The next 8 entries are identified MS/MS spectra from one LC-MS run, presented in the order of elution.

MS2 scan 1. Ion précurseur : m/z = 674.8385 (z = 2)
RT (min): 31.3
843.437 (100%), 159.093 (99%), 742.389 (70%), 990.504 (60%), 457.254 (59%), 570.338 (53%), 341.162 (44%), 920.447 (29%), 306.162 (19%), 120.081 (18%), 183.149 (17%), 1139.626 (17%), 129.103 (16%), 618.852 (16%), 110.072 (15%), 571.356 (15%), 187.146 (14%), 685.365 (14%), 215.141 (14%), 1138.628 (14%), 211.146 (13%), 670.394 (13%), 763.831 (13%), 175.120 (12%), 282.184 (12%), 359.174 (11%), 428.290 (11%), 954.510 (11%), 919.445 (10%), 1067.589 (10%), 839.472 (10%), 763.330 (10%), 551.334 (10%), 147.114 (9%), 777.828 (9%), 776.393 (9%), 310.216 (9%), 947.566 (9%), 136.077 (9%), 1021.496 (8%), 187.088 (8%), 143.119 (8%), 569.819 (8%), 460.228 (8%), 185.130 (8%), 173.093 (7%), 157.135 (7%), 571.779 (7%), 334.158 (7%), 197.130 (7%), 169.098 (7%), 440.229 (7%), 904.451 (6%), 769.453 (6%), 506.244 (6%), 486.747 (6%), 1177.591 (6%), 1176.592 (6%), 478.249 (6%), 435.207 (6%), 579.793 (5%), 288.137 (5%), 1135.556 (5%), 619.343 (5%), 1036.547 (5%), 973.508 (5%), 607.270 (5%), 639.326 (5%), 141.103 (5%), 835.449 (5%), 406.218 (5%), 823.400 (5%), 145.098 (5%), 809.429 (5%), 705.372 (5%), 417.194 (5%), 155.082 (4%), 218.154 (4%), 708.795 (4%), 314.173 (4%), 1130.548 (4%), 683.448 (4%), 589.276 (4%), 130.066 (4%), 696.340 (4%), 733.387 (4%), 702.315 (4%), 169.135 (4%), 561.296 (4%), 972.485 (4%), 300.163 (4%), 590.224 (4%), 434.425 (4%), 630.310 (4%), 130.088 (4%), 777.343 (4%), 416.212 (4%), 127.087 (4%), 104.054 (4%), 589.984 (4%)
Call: ATWFTGDIPAGGR
Assignment confidence: firm, 99%
Runners-up: none
Chemical formula: C61H89N17O18; Precursor mass error: +3.9 ppm; Share of listed intensity explained: 58%; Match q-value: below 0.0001; Stretches of unproven order: P9-G12
Peak annotations:
m/z 843.437: y9+
m/z 159.093: W immonium
m/z 742.389: y8+
m/z 990.504: y10+
m/z 457.254: y5+
m/z 570.338: y6+
m/z 341.162: b3-H2O+
m/z 306.162: int WF-CO
m/z 120.081: F immonium
m/z 183.149: int IP-CO
m/z 685.365: y7+
m/z 211.146: int IP
m/z 175.120: y1+
m/z 282.184: int IPA
m/z 359.174: b3+
m/z 173.093: b2+
m/z 334.158: int WF
m/z 169.098: int PA
m/z 440.229: y5-NH3+
m/z 506.244: b4+
m/z 486.747: y10-H2O++
m/z 1177.591: y11+ iso1
m/z 1176.592: y11+
m/z 478.249: a4+
m/z 435.207: int TWF
m/z 579.793: y11-H2O++
m/z 288.137: int TW
m/z 639.326: y12++
m/z 141.103: int PA-CO
m/z 145.098: a2+
m/z 417.194: int TWF-H2O
m/z 155.082: b2-H2O+
m/z 589.276: b5-H2O+
m/z 972.485: y10-H2O+
m/z 630.310: y12-H2O++

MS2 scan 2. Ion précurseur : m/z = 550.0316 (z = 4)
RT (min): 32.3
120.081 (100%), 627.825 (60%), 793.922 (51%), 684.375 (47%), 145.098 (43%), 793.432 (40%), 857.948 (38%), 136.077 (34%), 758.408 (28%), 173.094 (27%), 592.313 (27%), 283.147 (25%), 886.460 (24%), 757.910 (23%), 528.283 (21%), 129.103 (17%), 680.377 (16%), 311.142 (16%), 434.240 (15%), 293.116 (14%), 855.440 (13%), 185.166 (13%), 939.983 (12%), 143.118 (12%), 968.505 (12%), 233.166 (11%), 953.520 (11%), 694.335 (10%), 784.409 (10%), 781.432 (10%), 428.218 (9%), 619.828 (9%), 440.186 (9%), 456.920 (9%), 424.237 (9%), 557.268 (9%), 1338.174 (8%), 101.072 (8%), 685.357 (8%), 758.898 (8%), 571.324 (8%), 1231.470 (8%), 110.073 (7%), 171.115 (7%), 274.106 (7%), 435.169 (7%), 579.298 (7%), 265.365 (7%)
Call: TAFYEAFLAQGRPHFAGASR
Assignment confidence: good, 90%
Runners-up: none
Chemical formula: C101H145N29O27; Precursor mass error: +4.9 ppm; Share of listed intensity explained: 55%; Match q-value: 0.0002; Stretches of unproven order: T1-A2, F3-Y4, L8-A9, G11-R20
Peak annotations:
m/z 120.081: F immonium
m/z 684.375: y13++
m/z 145.098: a2+
m/z 793.432: y15++
m/z 857.948: y16++
m/z 136.077: Y immonium
m/z 758.408: y14++ iso1
m/z 173.094: b2+
m/z 592.313: y11++
m/z 283.147: int FY-CO
m/z 757.910: y14++
m/z 528.283: y10++
m/z 311.142: int FY
m/z 293.116: int YE
m/z 440.186: int FYE
m/z 101.072: Q immonium
m/z 110.073: H immonium

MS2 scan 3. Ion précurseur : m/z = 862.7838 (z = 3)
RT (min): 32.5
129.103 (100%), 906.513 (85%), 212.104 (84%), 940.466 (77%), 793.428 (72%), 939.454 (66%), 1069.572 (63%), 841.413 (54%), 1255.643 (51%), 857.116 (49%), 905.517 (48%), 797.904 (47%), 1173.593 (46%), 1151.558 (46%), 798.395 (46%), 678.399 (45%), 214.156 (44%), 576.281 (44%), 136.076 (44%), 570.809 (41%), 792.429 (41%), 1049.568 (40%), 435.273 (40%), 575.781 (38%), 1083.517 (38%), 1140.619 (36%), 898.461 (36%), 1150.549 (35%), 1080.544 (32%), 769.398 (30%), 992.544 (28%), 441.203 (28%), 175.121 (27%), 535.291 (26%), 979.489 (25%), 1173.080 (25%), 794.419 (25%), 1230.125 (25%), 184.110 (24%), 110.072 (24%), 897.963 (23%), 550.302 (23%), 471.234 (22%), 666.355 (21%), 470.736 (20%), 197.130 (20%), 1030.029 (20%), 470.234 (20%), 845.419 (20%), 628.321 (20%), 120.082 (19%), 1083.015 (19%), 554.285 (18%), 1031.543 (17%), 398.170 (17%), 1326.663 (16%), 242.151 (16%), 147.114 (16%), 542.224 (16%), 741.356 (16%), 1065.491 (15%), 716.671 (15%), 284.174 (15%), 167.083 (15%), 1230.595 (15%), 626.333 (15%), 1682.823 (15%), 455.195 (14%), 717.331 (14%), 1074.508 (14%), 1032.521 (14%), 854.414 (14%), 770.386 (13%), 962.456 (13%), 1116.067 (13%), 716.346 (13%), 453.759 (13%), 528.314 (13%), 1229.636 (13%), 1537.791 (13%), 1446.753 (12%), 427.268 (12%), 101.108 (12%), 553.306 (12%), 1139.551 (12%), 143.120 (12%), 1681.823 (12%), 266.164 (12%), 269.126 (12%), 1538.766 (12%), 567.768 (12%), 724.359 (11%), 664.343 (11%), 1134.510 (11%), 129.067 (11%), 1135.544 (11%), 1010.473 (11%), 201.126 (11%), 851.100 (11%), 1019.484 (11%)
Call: KLNATTYLSGPNADAYLDKDLFR
Assignment confidence: firm, 99%
Runners-up: none
Chemical formula: C116H180N30O37; Precursor mass error: +6.6 ppm; Share of listed intensity explained: 53%; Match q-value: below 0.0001; Stretches of unproven order: P11-N12, L21-F22
Peak annotations:
m/z 906.513: y7+
m/z 212.104: int PN
m/z 793.428: y6+
m/z 1069.572: y8+
m/z 841.413: y15++
m/z 1255.643: y10+
m/z 857.116: parent-NH3+++
m/z 905.517: b8+
m/z 797.904: y14++
m/z 678.399: y5+
m/z 136.076: Y immonium
m/z 570.809: y9++
m/z 792.429: b7+
m/z 1049.568: b10+
m/z 435.273: y3+
m/z 1140.619: y9+
m/z 898.461: y16++ iso1
m/z 1080.544: y19++
m/z 769.398: y13++
m/z 992.544: b9+
m/z 175.121: y1+
m/z 535.291: y8++
m/z 979.489: y17++
m/z 1173.080: y21++
m/z 184.110: int PN-CO
m/z 897.963: y16++
m/z 550.302: y4+
m/z 666.355: b13++
m/z 1030.029: y18++
m/z 628.321: y10++
m/z 120.082: F immonium
m/z 1031.543: b10-H2O+
m/z 398.170: int PNAD
m/z 1326.663: y11+
m/z 1682.823: y15+ iso1
m/z 1116.067: y20++
m/z 453.759: y7++
m/z 528.314: b5+
m/z 1229.636: y22++
m/z 1537.791: y13+
m/z 1446.753: b14+
m/z 427.268: b4+
m/z 101.108: a1+
m/z 1681.823: y15+
m/z 269.126: int GPN
m/z 201.126: int LS

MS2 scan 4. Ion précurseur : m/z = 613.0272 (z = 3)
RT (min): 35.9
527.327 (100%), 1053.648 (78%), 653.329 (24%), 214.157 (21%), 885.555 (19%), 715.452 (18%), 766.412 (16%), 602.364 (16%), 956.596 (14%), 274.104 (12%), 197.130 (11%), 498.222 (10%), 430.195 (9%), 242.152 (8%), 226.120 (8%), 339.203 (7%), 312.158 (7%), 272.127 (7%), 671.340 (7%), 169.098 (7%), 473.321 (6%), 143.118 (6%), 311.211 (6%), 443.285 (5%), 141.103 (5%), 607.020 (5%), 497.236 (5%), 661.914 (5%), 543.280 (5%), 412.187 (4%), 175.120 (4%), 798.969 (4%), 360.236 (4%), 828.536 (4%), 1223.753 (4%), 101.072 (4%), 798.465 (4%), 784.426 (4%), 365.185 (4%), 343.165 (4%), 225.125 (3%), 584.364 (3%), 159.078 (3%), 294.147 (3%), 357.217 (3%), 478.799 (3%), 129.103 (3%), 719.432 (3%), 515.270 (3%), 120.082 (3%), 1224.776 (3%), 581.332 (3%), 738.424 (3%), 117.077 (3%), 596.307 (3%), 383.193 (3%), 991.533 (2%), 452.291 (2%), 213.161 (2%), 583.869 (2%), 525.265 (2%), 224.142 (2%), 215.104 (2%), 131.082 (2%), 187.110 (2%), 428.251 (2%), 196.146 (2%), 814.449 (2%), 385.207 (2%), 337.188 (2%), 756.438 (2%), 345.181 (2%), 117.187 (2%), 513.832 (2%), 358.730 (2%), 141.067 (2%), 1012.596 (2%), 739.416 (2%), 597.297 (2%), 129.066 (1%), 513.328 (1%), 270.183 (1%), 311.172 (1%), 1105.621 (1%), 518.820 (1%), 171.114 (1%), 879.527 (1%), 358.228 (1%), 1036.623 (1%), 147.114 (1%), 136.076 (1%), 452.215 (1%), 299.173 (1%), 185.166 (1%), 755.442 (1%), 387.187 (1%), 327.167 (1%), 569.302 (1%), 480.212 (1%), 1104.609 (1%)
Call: SVLAGEQVPAVLRAVAEK
Assignment confidence: good, 90%
Runners-up: none
Chemical formula: C81H141N23O25; Precursor mass error: +7.0 ppm; Share of listed intensity explained: 49%; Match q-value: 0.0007; Stretches of unproven order: S1-V2, L3-G5, E6-V8, V11-E17
Peak annotations:
m/z 527.327: y10++
m/z 1053.648: y10+
m/z 885.555: y8+
m/z 766.412: b8-H2O+
m/z 956.596: y9+
m/z 197.130: int VP
m/z 242.152: int LAG
m/z 169.098: b2-H2O+
m/z 143.118: int AV-CO
m/z 443.285: y8++
m/z 607.020: parent-H2O+++
m/z 101.072: Q immonium
m/z 784.426: b8+
m/z 478.799: y9++
m/z 129.103: y1-H2O+
m/z 213.161: int VL
m/z 187.110: b2+
m/z 428.251: b5+
m/z 129.066: int AG
m/z 518.820: y10-NH3++
m/z 171.114: int AV
m/z 1036.623: y10-NH3+
m/z 147.114: y1+
m/z 185.166: int VL-CO

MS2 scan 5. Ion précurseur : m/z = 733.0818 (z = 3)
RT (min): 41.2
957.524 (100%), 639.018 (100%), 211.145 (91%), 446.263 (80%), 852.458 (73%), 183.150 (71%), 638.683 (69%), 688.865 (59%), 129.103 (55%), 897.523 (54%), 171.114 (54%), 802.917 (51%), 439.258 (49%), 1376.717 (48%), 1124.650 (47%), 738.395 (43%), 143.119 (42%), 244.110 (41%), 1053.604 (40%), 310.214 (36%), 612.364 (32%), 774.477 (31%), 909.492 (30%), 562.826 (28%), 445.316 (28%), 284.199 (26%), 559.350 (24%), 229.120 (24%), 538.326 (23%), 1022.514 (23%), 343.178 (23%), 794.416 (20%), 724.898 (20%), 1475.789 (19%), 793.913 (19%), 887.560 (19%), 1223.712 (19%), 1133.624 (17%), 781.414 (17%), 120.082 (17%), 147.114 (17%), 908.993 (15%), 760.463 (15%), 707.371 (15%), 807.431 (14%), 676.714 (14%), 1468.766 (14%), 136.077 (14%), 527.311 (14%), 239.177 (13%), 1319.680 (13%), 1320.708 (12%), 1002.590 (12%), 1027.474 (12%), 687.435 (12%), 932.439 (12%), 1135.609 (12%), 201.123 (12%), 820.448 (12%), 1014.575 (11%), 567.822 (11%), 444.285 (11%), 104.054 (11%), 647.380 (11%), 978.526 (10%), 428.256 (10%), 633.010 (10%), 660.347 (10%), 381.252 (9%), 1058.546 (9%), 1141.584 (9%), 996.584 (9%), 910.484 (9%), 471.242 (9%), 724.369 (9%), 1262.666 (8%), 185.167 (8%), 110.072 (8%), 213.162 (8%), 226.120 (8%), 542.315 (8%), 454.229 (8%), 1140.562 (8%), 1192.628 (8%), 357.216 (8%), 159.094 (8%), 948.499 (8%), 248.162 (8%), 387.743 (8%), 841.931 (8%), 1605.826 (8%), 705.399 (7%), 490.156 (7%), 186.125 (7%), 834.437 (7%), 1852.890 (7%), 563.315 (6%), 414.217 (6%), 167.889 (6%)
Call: GLLPLVEVGGEMDLSKLPTTK
Assignment confidence: firm, 99%
Runners-up: none
Chemical formula: C98H169N23O31S; Precursor mass error: +7.3 ppm; Share of listed intensity explained: 54%; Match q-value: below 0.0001; Stretches of unproven order: G1-L2, S15-K16, P18-T19
Peak annotations:
m/z 957.524: y18++
m/z 639.018: y18+++ iso1
m/z 446.263: y4+
m/z 852.458: y16++
m/z 638.683: y18+++
m/z 688.865: y13++
m/z 129.103: y1-H2O+
m/z 171.114: b2+
m/z 802.917: y15++
m/z 439.258: int PLVE
m/z 1376.717: y13+
m/z 738.395: y14++
m/z 143.119: a2+
m/z 310.214: int PLV
m/z 774.477: y7+
m/z 909.492: y17++ iso1
m/z 284.199: b3+
m/z 559.350: y5+
m/z 538.326: int PLVEV
m/z 794.416: y15-H2O++ iso1
m/z 1475.789: y14+
m/z 793.913: y15-H2O++
m/z 887.560: y8+
m/z 1133.624: y10+
m/z 147.114: y1+
m/z 908.993: y17++
m/z 1002.590: y9+
m/z 444.285: y8++
m/z 104.054: M immonium
m/z 428.256: y4-H2O+
m/z 660.347: y12++
m/z 381.252: b4+
m/z 1262.666: y11+
m/z 542.315: y5-NH3+
m/z 248.162: y2+
m/z 387.743: y7++

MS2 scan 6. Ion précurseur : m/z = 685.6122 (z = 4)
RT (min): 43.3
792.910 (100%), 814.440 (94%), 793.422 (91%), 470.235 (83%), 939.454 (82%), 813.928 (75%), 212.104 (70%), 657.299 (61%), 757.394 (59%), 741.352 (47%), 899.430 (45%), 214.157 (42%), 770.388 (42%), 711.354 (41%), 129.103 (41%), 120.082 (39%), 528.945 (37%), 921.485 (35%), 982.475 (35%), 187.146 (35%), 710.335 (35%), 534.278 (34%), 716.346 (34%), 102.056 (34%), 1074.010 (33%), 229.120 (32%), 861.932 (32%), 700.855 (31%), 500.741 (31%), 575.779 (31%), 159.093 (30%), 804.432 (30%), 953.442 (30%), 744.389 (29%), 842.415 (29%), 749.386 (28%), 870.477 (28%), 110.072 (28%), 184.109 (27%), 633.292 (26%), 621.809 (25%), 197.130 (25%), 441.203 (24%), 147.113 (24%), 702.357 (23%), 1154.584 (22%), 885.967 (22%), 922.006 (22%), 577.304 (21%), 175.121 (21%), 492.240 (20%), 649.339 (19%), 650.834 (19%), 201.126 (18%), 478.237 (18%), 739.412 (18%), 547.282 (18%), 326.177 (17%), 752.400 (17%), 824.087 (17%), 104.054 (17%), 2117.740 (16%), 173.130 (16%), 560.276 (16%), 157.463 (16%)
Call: QRQEDLETILITGHGAIDTAVEAMK
Assignment confidence: firm, 99%
Runners-up: none
Chemical formula: C116H195N33O41S; Precursor mass error: +10.5 ppm; Share of listed intensity explained: 30%; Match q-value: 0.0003; Stretches of unproven order: Q1-D5, T12-G13, H14-D18, T19-A20, E22-M24
Peak annotations:
m/z 813.928: y16++
m/z 657.299: b5+
m/z 757.394: y15++
m/z 899.430: b7+
m/z 770.388: b6+
m/z 129.103: y1-H2O+
m/z 982.475: b8-H2O+
m/z 102.056: E immonium
m/z 700.855: y14++
m/z 500.741: b8++
m/z 749.386: y7+
m/z 870.477: y17++
m/z 110.072: H immonium
m/z 621.809: y12++
m/z 441.203: b7-H2O++
m/z 147.113: y1+
m/z 577.304: y5+
m/z 478.237: y4+
m/z 104.054: M immonium
m/z 560.276: y5-NH3+

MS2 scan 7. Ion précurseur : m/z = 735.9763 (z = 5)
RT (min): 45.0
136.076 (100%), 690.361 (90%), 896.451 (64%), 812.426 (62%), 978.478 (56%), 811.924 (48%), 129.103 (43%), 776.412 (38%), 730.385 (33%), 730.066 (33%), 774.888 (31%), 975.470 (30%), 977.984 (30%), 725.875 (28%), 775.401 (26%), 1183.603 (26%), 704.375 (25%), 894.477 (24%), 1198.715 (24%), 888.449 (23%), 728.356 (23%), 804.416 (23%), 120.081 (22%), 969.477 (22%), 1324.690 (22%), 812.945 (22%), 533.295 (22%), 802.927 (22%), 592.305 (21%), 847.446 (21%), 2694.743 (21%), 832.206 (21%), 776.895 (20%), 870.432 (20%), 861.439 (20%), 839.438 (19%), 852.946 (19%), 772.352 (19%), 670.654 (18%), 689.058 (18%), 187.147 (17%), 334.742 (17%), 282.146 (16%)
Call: EHGAETPFLRPAELAGDYVATAPVVDHALDWATR
Assignment confidence: good, 90%
Runners-up: none
Chemical formula: C165H247N45O51; Precursor mass error: +9.1 ppm; Share of listed intensity explained: 55%; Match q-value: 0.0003; Stretches of unproven order: E1-L14, A15-D17, P23-V24, V25-D26, H27-D30, W31-R34
Peak annotations:
m/z 136.076: Y immonium
m/z 690.361: y12++
m/z 896.451: b17++
m/z 812.426: y15++ iso1
m/z 978.478: b18++ iso1
m/z 811.924: y15++
m/z 776.412: y14++
m/z 774.888: b14++
m/z 977.984: b18++
m/z 725.875: y13++
m/z 1183.603: y10+
m/z 120.081: F immonium
m/z 969.477: y8+
m/z 533.295: y4+
m/z 802.927: y15-H2O++
m/z 592.305: y10++
m/z 861.439: y16++
m/z 852.946: y16-NH3++

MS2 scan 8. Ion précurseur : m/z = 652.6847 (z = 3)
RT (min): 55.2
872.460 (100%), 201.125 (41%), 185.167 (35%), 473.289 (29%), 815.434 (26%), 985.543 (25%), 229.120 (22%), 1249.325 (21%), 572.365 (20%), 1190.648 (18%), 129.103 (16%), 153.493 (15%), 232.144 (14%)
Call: DLMNELVGVIGENVQIGR
Assignment confidence: good, 90%
Runners-up: none
Chemical formula: C83H142N24O28S; Precursor mass error: +9.0 ppm; Share of listed intensity explained: 67%; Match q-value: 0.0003; Stretches of unproven order: D1-L2, M3-V9, E12-V14, Q15-I16, G17-R18
Peak annotations:
m/z 872.460: y8+
m/z 201.125: a2+
m/z 473.289: y4+
m/z 815.434: y7+
m/z 985.543: y9+
m/z 229.120: b2+
m/z 232.144: y2+

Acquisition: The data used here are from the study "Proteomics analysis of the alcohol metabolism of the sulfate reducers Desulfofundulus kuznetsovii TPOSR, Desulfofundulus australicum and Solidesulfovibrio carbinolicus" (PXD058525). Experimental condition: material: cells; genotype: wild type; treatment: electron donor: methanol; dose: 20 mM; medium: sulfate basal medium with cobalt and vitamin B12; time: mid-exponential phase. Digestion: trypsin. Acquisition details: instrument Orbitrap Exploris 480, fragmentation HCD.